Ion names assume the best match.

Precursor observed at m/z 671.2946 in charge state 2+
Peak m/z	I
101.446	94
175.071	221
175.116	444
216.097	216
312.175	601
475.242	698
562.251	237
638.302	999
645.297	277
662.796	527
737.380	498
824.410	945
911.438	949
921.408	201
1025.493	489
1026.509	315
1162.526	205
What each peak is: y1 (175.116); y2 (312.175); y3 (475.242); y4 (638.302); y5 (737.380); y6 (824.410); y7 (911.438); y8 (1025.493); a2 (175.071)
Peptide: DSNNSSVYYHR (99%)
PTMs: none
Cleavages seen: 8 of 10

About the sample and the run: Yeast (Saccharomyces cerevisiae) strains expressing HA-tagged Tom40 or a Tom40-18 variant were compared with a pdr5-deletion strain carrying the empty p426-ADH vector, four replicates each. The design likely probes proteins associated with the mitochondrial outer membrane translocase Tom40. Sample details: organism: Saccharomyces cerevisiae. Proteins were cut into peptides with trypsin. Fragmentation | HCD.